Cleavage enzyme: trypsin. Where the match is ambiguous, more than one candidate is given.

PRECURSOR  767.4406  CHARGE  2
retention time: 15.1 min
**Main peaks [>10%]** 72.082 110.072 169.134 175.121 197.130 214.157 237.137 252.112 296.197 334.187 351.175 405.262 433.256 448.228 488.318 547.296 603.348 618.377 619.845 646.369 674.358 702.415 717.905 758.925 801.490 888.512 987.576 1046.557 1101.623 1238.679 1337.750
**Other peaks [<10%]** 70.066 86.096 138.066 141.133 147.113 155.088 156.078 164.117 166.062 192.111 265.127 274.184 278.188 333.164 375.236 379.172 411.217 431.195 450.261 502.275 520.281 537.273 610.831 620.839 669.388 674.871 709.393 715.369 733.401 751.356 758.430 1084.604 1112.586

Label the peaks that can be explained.
175.121,y1
274.184,y2
375.236,y3
488.318,y4
603.348,y5
702.415,y6
801.490,y7
888.512,y8
987.576,y9
1101.623,y10
1238.679,y11
619.845,y11(2+)
1337.750,y12
669.388,y12(2+)
717.905,y13(2+)
197.130,b2
296.197,b3
433.256,b4
547.296,b5
646.369,b6
733.401,b7
1046.557,b10
1084.604,y10-NH3
610.831,y11-H2O(2+)
709.393,y13-NH3(2+)
278.188,b3-H2O
169.134,a2
405.262,a4
618.377,a6
758.430,parent-H2O(2+)
758.925,parent-NH3(2+)
237.137,VH internal
252.112,HN internal
334.187,PVH internal
351.175,VHN internal
448.228,PVHN internal
70.066,imm P
72.082,imm V
86.096,imm L/I
110.072,imm H

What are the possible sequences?
VPVHNVSVVDLTVR 0.99

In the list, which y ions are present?
y1, y2, y3, y4, y5, y6, y7, y8, y9, y10, y11, y12 and y13.